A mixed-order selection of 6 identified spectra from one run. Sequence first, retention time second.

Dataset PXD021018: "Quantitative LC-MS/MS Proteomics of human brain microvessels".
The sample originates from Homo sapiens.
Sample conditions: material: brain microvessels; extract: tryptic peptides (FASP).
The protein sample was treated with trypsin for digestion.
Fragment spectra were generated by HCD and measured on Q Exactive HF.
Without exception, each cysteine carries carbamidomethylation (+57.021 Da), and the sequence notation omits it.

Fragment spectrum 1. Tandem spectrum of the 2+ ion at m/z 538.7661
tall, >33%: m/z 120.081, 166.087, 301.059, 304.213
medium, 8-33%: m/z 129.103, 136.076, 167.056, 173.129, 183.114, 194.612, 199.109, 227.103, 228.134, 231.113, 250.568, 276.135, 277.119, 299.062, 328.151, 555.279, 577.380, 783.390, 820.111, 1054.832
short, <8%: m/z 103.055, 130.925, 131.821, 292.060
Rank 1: TPELNLDQF
Match probability: 99%
Peak annotations:
ion	m/z
y1	166.087
b2	199.109
b3	328.151
b5	555.279
b7	783.390
y2-H2O	276.135
y2-NH3	277.119
internal-PE	227.103
internal-LN	228.134
immonium F	120.081
Retention time: 140.0 min

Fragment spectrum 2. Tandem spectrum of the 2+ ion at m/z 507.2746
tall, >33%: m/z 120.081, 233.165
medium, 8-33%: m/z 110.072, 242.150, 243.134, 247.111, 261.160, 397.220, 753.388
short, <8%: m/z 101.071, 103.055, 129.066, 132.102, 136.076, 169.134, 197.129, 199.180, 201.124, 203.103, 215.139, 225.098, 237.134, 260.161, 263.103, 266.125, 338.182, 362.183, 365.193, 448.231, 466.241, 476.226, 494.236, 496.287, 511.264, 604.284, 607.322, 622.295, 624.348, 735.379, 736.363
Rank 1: FLEQVHQL
Match probability: 99%
Peak annotations:
ion	m/z
y1	132.102
y2	260.161
y3	397.220
y4	496.287
y5	624.348
y6	753.388
b2	261.160
y2-H2O	242.150
y2-NH3	243.134
y5-NH3	607.322
y6-H2O	735.379
a2	233.165
internal-VH	237.134
internal-HQ	266.125
internal-QVH	365.193
internal-EQVH	494.236
immonium Q	101.071
immonium H	110.072
immonium F	120.081
Retention time: 64.7 min

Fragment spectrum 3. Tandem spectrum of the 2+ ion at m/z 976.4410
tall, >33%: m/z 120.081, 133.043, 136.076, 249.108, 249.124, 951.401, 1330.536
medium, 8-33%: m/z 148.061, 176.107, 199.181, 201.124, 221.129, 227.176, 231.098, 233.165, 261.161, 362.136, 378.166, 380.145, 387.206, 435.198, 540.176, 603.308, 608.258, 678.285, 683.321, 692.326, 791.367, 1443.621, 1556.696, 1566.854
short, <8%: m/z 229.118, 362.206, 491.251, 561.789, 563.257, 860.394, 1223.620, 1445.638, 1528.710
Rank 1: RYDQDLCYTDILFTE
Match probability: 99%
Peak annotations:
ion	m/z
y1	148.061
y2	249.108
b3	435.198
b4	563.257
b5	678.285
b6	791.367
b7	951.401
b9++	608.258
b10	1330.536
b11	1443.621
b12	1556.696
y2-H2O	231.098
y3-H2O	378.166
y4-H2O	491.251
a12	1528.710
internal-IL-CO	199.181
internal-DL-CO	201.124
internal-FT-CO	221.129
internal-IL	227.176
internal-DL	229.118
internal-LF-CO	233.165
internal-FT	249.124
internal-LF	261.161
internal-YTD-H2O	362.136
internal-LFT	362.206
internal-YTD	380.145
internal-CYTD	540.176
immonium F	120.081
immonium C(cam)	133.043
immonium Y	136.076
Retention time: 156.9 min

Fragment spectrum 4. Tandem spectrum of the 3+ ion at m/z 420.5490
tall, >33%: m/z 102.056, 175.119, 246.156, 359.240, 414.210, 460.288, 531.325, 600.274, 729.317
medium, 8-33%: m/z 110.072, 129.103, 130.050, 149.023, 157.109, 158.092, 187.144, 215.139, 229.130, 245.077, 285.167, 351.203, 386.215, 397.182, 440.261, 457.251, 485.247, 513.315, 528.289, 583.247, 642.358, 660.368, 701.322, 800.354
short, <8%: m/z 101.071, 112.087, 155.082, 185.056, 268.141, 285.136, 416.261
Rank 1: RQEADEATLAR
Match probability: 99%
Peak annotations:
ion	m/z
y1	175.119
y2	246.156
y3	359.240
y4	460.288
y5	531.325
y6	660.368
b2	285.167
b3	414.210
b4	485.247
b5	600.274
b6	729.317
b7	800.354
y1-H2O	157.109
y1-NH3	158.092
y2-NH3	229.130
y5-H2O	513.315
y6-H2O	642.358
b2-NH3	268.141
b3-NH3	397.182
b5-NH3	583.247
a3	386.215
a4	457.251
a6	701.322
internal-TL-CO	187.144
internal-TL	215.139
internal-DE	245.077
immonium Q	101.071
immonium E	102.056
immonium R-NH3	112.087
Retention time: 14.1 min

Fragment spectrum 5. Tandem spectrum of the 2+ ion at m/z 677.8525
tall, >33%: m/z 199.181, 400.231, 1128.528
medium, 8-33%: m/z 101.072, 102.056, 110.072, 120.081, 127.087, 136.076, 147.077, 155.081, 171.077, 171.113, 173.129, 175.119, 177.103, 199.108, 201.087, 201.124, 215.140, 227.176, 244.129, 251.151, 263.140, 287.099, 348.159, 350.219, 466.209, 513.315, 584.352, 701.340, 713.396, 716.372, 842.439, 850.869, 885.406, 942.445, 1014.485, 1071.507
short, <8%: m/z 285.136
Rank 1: LLGGGDEEAIRPQ
Match probability: 99%
Peak annotations:
ion	m/z
y1	147.077
y2	244.129
y3	400.231
y4	513.315
y5	584.352
y6	713.396
y7	842.439
y9	1014.485
y10	1071.507
y11	1128.528
b2	227.176
a2	199.181
internal-LG	171.113
internal-EA	201.087
internal-GGGD	287.099
immonium Q	101.072
immonium E	102.056
Retention time: 46.1 min

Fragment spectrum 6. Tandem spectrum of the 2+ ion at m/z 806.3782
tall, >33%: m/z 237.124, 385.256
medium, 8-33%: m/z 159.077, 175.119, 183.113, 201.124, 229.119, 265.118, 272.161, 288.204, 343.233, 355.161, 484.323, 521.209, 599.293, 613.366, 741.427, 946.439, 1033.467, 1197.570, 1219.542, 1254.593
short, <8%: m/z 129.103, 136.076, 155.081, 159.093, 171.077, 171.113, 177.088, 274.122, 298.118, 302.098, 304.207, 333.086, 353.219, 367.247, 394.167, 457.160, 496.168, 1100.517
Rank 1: LDEGPDDEQEVPLR
Match probability: 99%
Peak annotations:
ion	m/z
y1	175.119
y2	288.204
y3	385.256
y4	484.323
y5	613.366
y6	741.427
y9	1100.517
y10	1197.570
y10++	599.293
y11	1254.593
b2	229.119
y3-H2O	367.247
a2	201.124
internal-GP	155.081
internal-DEG	302.098
internal-PDDE	457.160
Retention time: 55.6 min